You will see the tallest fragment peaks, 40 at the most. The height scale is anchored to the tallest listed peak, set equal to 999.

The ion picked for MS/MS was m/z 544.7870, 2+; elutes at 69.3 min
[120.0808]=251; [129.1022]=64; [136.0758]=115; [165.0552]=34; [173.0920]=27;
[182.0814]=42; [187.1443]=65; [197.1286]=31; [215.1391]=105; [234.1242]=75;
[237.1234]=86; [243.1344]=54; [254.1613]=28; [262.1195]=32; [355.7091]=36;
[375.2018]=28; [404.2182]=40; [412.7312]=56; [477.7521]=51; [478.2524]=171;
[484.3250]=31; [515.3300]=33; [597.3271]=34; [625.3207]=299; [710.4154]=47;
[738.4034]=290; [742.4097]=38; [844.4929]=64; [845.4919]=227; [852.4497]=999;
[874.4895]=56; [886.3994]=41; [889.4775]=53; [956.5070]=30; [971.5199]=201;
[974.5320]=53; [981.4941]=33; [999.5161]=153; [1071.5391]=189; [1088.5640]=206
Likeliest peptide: RPSHFLNFA
Certainty: secure, 99%
Molecular formula: C51H73N15O12 | Monoisotopic mass: 1087.5563 Da | Mass error: +2.9 ppm | Intensity explained: 64% | Protein: Pre-mRNA-processing-splicing factor 8 (PRPF8, Q6P2Q9) | Position in protein: 2310-2318 | Observed mass: 1087.559 Da | Order not fixed by the main ion series: R1-P2, S3-H4
Fragment assignments: 120.0808 -> immonium F | 234.1242 -> int NF-CO | 237.1234 -> y2 | 254.1613 -> b2 | 262.1195 -> int NF | 375.2018 -> int FLN | 478.2524 -> b4 | 597.3271 -> a5 | 625.3207 -> b5 | 738.4034 -> b6 | 852.4497 -> b7 | 971.5199 -> a8 | 999.5161 -> b8 | 1088.5640 -> prec

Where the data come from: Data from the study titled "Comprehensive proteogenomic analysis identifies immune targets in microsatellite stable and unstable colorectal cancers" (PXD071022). The sample is from Homo sapiens. Sample conditions: material: primary tumor tissue (large intestine); clinical group: mucinous adenocarcinoma; extract: HLA class I peptides (W6/32 immunoprecipitation). No protease step here; the peptides were measured undigested. Instrument used: Orbitrap Ascend.